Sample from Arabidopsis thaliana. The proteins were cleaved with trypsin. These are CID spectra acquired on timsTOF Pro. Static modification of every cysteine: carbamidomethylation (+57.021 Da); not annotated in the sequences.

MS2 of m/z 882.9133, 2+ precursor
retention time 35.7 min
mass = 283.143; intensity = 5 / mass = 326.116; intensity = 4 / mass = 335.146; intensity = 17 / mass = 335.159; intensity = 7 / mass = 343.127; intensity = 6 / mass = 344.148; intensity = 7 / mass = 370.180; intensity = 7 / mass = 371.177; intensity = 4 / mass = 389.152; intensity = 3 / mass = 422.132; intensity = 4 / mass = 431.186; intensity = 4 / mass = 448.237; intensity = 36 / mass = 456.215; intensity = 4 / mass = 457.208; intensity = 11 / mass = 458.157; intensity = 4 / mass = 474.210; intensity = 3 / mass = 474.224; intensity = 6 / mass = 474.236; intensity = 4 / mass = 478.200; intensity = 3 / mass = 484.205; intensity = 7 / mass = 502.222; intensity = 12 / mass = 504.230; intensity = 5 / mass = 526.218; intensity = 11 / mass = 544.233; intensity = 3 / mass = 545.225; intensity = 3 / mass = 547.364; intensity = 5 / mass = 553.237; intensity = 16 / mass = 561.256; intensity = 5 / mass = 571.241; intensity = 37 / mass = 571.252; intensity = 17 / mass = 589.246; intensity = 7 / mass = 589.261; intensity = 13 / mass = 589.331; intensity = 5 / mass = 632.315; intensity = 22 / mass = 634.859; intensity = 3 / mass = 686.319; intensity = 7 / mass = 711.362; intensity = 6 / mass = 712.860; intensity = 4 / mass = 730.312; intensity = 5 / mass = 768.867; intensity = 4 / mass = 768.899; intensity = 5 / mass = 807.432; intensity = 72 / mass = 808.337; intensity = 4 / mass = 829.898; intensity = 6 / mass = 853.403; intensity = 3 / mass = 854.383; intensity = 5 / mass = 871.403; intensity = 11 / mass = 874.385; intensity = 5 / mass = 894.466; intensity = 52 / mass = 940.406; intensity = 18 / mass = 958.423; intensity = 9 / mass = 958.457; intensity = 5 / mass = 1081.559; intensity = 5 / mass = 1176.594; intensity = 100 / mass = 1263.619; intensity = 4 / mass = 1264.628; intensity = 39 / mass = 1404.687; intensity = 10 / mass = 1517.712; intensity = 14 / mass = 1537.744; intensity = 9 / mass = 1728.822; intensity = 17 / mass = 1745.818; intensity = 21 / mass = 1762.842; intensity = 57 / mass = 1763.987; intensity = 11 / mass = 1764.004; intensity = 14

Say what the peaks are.
ion	m/z
y2	335.146
y3	448.237
y6	807.432
y7	894.466
y10	1176.594
y11	1263.619
y11^2	632.315
y13^2	711.362
y14^2	768.867
b3	344.148
b5	502.222
b6	589.246
b7	686.319
b9	871.403
b10	958.423
y13-NH3	1404.687
b5-H2O	484.205
b6-H2O	571.241
b10-H2O	940.406
a5	474.224
a6	561.256
int PGQ	283.143

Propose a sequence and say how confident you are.
DLDGTSPGQSPYVLCR
Match confidence: 0.99
Also possible: n/a

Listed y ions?
y2, y3, y6, y7, y10, y11, y13 and y14.